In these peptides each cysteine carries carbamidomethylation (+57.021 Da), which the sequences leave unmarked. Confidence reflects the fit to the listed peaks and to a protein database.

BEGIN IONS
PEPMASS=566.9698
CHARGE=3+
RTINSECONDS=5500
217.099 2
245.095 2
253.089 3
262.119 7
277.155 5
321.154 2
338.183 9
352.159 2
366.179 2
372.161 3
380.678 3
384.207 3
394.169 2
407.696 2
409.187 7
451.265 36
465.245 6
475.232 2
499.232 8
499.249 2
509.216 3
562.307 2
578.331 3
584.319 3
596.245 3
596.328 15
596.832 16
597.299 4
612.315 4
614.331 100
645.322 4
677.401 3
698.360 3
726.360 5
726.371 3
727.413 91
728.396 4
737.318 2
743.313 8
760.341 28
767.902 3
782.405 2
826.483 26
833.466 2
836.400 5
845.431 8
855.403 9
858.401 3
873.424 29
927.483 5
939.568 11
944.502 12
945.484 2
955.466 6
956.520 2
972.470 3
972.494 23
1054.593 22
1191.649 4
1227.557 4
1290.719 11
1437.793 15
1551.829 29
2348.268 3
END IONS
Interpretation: FNFVHDLVLYLYR - high
Modifications: none
Mass error: -3.2 ppm
Share of listed intensity explained: 85%
Bonds covered: 11 of 12
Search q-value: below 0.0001
Measured neutral mass: 1697.888 Da
Fragment ions: 614.331 y4+, 727.413 y5+, 451.265 y3+, 1551.829 y12+, 873.424 b7+, 760.341 b6+, 826.483 y6+, 972.494 b8+, 1054.593 y8+, 596.832 y9++ isotope, 596.328 y9++, 1437.793 y11+, 944.502 a8+, 1290.719 y10+, 939.568 y7+, 338.183 y2+, 499.232 internal-FVHD, 743.313 b6-NH3+, 845.431 a7+, 262.119 b2+, 409.187 b3+, 955.466 b8-NH3+, 465.245 internal-VHDL, 277.155 internal-LY, 597.299 y4-NH3+, 1191.649 y9+, 645.322 b5+, 767.902 y12-NH3++, 380.678 b6++, 372.161 b6-NH3++, 321.154 y2-NH3+, 245.095 b2-NH3+, 366.179 internal-HDL, 352.159 internal-VHD

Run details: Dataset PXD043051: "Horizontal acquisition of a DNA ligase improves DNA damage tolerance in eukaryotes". The sample analysed here came from Adineta vaga. Experimental condition: material: whole animal soluble protein extract. Digest: trypsin. Spectra from timsTOF Pro.